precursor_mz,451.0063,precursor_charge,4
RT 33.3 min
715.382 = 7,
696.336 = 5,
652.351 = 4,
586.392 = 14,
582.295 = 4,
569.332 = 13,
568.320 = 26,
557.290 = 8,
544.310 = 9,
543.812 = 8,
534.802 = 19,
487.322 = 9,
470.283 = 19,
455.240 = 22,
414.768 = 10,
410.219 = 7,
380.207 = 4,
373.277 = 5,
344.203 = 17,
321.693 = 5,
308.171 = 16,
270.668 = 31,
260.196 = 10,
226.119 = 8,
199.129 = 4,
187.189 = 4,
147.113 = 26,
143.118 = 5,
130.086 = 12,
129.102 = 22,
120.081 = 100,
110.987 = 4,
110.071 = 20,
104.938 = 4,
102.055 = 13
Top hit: GIHFLFEENKVNLIK
Estimated confidence: very strong
Modified residues: none
Monoisotopic mass: 1799.9934 Da
Precursor mass error: +1.5 ppm
Backbone bonds with an ion: 11 of 14
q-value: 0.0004
Species: Eubacterium maltosivorans
Order not fixed by the main ion series: G1-I2, N9-K10
What each peak is:
147.113	y1
260.196	y2
373.277	y3
487.322	y4
586.392	y5
414.768	y7 2+
543.812	y9 2+
544.310	y13 3+
308.171	b3
455.240	b4
568.320	b5
715.382	b6
129.102	y1-H2O
130.086	y1-NH3
470.283	y8-H2O 2+
534.802	y9-H2O 2+
143.118	a2
102.055	imm. E
110.071	imm. H
120.081	imm. F

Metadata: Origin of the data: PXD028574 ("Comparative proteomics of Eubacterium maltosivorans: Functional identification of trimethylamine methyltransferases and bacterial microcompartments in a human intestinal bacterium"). Sample species: Eubacterium maltosivorans. Experimental condition: material: cells; medium: basal medium with 2.5 g/L peptone and 2.5 g/L yeast extract; treatment: betaine; dose: 20 mM; time: late exponential phase. Proteins were digested with trypsin. Data were collected with HCD fragmentation on Orbitrap Exploris 480.